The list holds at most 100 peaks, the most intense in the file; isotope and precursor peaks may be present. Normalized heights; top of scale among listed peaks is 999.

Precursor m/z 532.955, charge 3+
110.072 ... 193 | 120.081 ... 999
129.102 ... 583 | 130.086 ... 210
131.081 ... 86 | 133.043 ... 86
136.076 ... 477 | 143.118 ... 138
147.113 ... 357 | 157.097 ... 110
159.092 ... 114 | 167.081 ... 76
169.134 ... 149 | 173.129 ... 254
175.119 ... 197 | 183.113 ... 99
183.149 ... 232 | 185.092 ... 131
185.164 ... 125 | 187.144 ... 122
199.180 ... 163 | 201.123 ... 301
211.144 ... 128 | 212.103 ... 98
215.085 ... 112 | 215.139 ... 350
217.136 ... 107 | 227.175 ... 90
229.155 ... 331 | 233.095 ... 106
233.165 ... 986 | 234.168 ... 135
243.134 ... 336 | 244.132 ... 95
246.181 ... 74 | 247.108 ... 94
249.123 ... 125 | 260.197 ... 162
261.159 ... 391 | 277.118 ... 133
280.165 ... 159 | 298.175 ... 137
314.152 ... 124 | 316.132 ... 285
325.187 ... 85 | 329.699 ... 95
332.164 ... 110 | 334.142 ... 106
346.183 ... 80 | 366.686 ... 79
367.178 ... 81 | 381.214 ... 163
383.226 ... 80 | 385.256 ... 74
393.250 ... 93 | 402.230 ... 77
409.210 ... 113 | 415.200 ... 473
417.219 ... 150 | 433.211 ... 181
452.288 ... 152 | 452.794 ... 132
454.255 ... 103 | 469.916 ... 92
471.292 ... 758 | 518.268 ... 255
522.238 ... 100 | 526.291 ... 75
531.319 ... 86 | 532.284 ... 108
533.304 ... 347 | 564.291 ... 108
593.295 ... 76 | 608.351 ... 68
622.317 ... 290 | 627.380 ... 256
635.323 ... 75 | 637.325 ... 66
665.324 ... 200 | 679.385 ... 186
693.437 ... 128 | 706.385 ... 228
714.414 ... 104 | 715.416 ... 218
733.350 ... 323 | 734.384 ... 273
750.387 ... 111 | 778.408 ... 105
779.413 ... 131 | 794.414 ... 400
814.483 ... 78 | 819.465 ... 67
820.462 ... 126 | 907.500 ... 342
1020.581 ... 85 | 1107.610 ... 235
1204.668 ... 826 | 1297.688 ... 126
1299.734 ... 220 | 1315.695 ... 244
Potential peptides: {"VIKDFMIQGGDFVK": 0.90}
Share of listed intensity explained: 19%; Bond coverage: 5 of 13; Organism: Nematostella vectensis
Fragment matches:
120.081: F immonium
129.102: y1-H2O
130.086: y1-NH3
147.113: y1
185.164: a2
229.155: y2-NH3
246.181: y2
366.686: y7-H2O^2
367.178: y7-NH3^2
393.250: y3
622.317: y6
733.350: y7-NH3
734.384: b6

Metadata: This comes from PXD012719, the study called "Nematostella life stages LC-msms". In terms of species, the sample is from Nematostella vectensis. Digestion was done with trypsin. The instrument was Q Exactive. Note that fragments of known charge are reported as if singly charged.